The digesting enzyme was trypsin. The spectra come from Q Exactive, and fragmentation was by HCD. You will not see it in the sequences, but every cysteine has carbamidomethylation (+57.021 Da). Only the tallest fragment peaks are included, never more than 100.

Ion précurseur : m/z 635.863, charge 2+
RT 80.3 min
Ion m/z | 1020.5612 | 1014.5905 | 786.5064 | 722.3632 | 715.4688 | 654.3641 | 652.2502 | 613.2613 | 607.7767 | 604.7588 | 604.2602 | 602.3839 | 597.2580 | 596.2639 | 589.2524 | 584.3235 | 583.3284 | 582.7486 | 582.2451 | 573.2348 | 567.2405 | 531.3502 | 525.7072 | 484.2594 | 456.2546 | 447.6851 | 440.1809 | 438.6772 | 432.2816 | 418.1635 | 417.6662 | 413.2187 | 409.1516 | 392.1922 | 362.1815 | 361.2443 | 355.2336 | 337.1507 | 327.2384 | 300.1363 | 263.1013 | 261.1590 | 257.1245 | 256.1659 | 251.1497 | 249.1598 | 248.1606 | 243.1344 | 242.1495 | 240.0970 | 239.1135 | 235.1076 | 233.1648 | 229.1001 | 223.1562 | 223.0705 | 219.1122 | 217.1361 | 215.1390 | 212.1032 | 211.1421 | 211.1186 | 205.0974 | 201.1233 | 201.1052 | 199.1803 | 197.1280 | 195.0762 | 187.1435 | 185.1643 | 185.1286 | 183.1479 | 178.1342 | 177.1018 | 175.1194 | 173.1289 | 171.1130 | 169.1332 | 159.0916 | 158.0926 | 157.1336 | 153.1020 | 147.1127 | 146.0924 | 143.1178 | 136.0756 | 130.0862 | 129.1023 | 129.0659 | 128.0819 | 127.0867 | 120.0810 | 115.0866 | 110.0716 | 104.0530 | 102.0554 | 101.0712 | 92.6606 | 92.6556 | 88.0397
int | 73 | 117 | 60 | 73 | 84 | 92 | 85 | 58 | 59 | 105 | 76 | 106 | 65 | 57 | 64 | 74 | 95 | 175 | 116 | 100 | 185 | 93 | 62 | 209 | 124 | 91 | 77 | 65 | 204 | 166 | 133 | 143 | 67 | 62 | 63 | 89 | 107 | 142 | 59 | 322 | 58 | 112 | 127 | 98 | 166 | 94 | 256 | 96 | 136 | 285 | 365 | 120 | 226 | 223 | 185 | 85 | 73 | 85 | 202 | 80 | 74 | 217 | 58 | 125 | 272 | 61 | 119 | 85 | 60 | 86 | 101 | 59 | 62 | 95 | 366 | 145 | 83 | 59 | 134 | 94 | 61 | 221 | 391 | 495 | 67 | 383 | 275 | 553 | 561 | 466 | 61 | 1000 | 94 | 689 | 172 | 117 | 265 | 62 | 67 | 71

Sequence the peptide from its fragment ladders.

Precursor m/z 635.863 at 2+ works out to 1269.711 Da neutral mass.

y series, reading in from the C-terminus, initial value water plus a proton (19.018):
y1 147.1127: +128.0949 = K
y2 248.1606: +101.0479 = T
y3 361.2443: +113.0837 = L/I
y4 432.2816: +71.0373 = A
y5 531.3502: +99.0686 = V
y6 602.3839: +71.0337 = A
y7 715.4688: +113.0849 = L/I
y8 786.5064: +71.0376 = A
From the last y ion to the whole peptide (MH+): 484.21 = a stretch of undetermined residues

Combined: <484.21>ALAVALTK. These steps give only the mass of each gap. L = Leu or Ile.

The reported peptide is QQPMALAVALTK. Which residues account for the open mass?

QQPM weighs 484.210, for the gap of 484.21.
Whole peptide: calculated 1269.711 Da, measured 1269.711.

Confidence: 0.99
Fragment annotation: 147.1127 [y1], 248.1606 [y2], 361.2443 [y3], 432.2816 [y4], 531.3502 [y5], 602.3839 [y6], 715.4688 [y7], 786.5064 [y8], 257.1245 [b2], 129.1023 [y1-H2O], 130.0862 [y1-NH3], 239.1135 [b2-H2O], 240.0970 [b2-NH3], 337.1507 [b3-NH3], 722.3632 [b7-H2O], 101.0712 [a1], 104.0530 [imm M]